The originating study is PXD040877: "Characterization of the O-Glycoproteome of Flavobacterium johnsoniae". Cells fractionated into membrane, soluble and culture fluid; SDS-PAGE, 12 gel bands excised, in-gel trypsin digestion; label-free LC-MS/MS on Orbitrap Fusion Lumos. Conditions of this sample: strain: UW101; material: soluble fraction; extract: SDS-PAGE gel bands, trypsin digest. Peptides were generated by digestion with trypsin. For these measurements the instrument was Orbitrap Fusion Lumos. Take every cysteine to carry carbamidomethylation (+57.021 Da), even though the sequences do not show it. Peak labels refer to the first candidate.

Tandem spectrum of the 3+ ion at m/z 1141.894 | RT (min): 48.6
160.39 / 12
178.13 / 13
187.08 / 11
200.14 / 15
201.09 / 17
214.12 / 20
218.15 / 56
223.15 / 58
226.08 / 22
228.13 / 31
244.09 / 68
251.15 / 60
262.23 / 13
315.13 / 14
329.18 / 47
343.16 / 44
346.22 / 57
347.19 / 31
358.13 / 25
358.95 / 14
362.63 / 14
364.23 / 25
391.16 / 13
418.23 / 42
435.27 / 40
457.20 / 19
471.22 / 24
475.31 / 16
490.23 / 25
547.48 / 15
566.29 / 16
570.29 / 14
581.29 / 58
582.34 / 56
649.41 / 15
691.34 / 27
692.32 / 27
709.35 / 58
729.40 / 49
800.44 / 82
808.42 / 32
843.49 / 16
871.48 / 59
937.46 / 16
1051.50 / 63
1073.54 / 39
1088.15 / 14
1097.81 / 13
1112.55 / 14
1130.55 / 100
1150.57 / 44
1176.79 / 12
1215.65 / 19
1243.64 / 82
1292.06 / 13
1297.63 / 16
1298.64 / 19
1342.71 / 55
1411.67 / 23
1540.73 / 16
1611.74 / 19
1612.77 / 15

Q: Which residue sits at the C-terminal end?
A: That is lysine (K).

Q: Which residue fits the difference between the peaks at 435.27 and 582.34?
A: For a gap of 147.07, the match is phenylalanine (F), with residue mass 147.07.

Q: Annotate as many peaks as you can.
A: 200.14 y2-H2O+; 201.09 int AE; 214.12 int VN; 218.15 y2+; 223.15 a2+; 226.08 int NE-H2O; 228.13 int NL; 244.09 int NE; 251.15 b2+; 315.13 int AEN; 329.18 y3-H2O+; 343.16 int VNE; 346.22 b3-H2O+; 347.19 y3+; 358.13 int NEN; 364.23 b3+; 391.16 int ENF; 418.23 y4+; 435.27 b4+; 457.20 int VNEN; 471.22 int NENL; 490.23 int ENFV; 581.29 y5+; 582.34 b5+; 691.34 y6-H2O+; 692.32 y6-NH3+; 709.35 y6+; 729.40 b6+; 800.44 b7+; 808.42 y7+; 843.49 a8+; 871.48 b8+; 937.46 y8+; 1051.50 y9+; 1073.54 b10+; 1112.55 b11-H2O+; 1130.55 b11+; 1150.57 y10+; 1215.65 a12+; 1243.64 b12+; 1297.63 y11+; 1298.64 y11+ iso1; 1342.71 b13+; 1411.67 y12+; 1540.73 y13+

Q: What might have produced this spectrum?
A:
* HILAFFAASDGIVNENLAENFVNEVQYAEAK | 99%

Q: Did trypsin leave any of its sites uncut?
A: There are none.

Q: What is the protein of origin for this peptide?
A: ribonucleoside-diphosphate reductase (Fjoh_0522, A5FMM1), residues 65 to 95.

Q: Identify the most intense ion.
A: mz=1130.55; ion=b11+; description=the first 11 residues (HILAFFAASDG), charge 1+